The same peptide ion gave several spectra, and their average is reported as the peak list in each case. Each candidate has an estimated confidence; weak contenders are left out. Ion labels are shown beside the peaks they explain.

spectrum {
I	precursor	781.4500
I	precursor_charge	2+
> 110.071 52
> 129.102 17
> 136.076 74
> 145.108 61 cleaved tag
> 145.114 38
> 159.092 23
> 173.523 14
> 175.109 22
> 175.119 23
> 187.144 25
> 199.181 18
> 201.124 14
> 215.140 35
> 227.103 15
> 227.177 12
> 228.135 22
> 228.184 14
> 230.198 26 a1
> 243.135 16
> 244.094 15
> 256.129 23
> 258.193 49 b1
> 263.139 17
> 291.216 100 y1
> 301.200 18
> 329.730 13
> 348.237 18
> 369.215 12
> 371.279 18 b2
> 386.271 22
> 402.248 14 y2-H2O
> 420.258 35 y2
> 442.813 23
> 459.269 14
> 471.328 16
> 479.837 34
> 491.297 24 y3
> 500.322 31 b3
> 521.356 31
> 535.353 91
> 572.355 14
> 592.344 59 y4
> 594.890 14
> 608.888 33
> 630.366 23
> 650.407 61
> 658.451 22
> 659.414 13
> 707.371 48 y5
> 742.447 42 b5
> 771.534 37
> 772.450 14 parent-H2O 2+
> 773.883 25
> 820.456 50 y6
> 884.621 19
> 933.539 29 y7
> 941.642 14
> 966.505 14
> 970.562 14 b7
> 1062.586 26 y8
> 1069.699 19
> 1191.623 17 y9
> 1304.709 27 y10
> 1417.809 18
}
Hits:
1) [iTRAQ4plex]-ILEEIIDTAEK[iTRAQ4plex] (almost certain)
Mods: an iTRAQ 4-plex tag on the N-terminus and an iTRAQ 4-plex tag on K11; Explained intensity: 38%; Backbone bonds with an ion: 10 of 10

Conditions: Biological source: Plasmodium falciparum. Precursor fragmentation: HCD.